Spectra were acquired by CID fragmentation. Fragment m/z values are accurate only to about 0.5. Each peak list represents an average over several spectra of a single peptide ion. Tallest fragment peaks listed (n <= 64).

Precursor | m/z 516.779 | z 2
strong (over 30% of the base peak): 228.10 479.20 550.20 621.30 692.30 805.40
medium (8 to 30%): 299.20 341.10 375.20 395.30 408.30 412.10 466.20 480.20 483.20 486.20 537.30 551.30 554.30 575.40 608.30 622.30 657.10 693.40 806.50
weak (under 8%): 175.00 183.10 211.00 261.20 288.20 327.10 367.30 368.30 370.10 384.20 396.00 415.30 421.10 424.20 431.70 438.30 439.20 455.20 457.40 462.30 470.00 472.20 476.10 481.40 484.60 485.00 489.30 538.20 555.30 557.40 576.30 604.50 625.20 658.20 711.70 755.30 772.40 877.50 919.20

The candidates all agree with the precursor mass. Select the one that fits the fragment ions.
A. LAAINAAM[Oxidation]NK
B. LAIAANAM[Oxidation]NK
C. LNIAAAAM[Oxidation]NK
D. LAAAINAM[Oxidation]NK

Candidate C, LNIAAAAM[Oxidation]NK. Matched ions (b and y): 9 for A, 8 for B, 15 for C and 8 for D.

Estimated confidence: firm
Peak labels:
211.00  b2-NH3
228.10  b2
261.20  y2
341.10  b3
384.20  a4
395.30  b4-NH3
408.30  y3
412.10  b4
466.20  b5-NH3
479.20  y4
480.20  y4 isotope
483.20  b5
537.30  b6-NH3
538.20  b6-NH3 isotope
550.20  y5
551.30  y5 isotope
554.30  b6
555.30  b6 isotope
608.30  b7-NH3
621.30  y6
622.30  y6 isotope
692.30  y7
693.40  y7 isotope
755.30  b8-NH3
772.40  b8
805.40  y8
806.50  y8 isotope